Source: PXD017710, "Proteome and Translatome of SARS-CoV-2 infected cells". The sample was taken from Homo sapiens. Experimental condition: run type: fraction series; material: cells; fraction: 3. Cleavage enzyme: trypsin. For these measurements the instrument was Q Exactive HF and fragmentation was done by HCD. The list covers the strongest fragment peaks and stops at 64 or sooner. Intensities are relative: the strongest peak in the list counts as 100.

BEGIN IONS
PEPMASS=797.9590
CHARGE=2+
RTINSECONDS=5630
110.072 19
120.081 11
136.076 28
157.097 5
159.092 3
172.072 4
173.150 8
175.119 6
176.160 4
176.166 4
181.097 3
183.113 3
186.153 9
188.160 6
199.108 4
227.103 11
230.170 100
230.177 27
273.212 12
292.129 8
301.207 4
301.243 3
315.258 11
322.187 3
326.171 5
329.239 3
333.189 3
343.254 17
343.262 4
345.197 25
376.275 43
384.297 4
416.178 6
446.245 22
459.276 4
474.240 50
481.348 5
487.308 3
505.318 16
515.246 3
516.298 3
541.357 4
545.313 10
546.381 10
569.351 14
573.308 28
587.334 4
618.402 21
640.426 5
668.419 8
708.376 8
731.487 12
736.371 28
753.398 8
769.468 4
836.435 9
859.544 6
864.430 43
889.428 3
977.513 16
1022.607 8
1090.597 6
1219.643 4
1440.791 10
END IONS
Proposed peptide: [TMT6plex]-DEVYQILEK[TMT6plex], secure, 99%
Calculated mass: 1593.9020 Da; Error: +0.9 ppm; Intensity explained: 63%; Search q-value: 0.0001
Ions assigned: y1+ +K[TMT6plex] = 376.275, y2+ +E = 505.318, y3+ +L = 618.402, y4+ +I = 731.487, y5+ +Q = 859.544, y6+ +Y = 1022.607, b1+ +[TMT6plex]-D = 345.197, b2+ +E = 474.240, b3+ +V = 573.308, b4+ +Y = 736.371, b5+ +Q = 864.430, b6+ +I = 977.513, b7+ +L = 1090.597, b8+ +E = 1219.643, y2-H2O+ = 487.308, a2+ = 446.245, a3+ = 545.313, a4+ = 708.376, a5+ = 836.435, int(YQ) = 292.129, immonium Y = 136.076, intact tag = 230.170